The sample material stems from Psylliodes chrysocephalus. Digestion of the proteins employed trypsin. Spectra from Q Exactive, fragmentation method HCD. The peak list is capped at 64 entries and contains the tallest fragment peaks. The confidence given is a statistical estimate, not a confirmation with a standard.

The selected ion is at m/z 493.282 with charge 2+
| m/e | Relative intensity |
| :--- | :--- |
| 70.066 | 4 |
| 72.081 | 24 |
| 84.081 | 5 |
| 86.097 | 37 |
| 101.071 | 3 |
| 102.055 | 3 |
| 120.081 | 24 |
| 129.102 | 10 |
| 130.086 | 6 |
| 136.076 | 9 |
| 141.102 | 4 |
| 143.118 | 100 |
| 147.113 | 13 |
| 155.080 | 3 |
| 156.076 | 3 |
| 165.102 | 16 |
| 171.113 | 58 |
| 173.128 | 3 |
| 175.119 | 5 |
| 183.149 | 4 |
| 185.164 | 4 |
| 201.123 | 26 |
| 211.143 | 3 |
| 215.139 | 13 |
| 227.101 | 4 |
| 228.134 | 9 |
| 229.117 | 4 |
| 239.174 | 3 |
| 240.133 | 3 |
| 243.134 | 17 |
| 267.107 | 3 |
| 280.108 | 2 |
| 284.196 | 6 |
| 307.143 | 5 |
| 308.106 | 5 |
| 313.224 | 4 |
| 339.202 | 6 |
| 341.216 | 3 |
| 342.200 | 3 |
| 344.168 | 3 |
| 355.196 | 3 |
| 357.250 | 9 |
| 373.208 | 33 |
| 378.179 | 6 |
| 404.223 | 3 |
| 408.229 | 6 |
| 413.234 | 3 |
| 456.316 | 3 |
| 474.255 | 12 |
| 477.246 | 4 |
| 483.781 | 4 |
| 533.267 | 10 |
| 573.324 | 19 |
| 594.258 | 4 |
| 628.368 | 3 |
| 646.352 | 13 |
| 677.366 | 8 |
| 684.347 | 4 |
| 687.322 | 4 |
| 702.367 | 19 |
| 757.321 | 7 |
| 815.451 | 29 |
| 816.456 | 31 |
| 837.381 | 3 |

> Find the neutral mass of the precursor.
984.549 Da, from (m/z − 1.00728) × 2.

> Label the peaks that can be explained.
  147.113 y1
  373.208 y3
  474.255 y4
  573.324 y5
  702.367 y6
  815.451 y7
  408.229 y7 2+
  171.113 b2
  284.196 b3
  413.234 b4
  129.102 y1-H2O
  130.086 y1-NH3
  355.196 y3-H2O
  229.117 y4-NH3 2+
  143.118 a2
  173.128 int(VT-CO)
  201.123 int(VT)
  215.139 int(LE-CO)
  227.101 int(PE)
  243.134 int(LE)
  342.200 int(VLE)
  70.066 Imm-P
  72.081 Imm-V
  84.081 Imm-K-NH3
  86.097 Imm-L/I
  102.055 Imm-E

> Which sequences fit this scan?
AVLEVTPEK
ID confidence: near certain

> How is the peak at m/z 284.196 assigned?
Peak m/z 284.196 -> b3: the first 3 residues (AVL), charge 1+.

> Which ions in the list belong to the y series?
y1, y3, y4, y5, y6 and y7.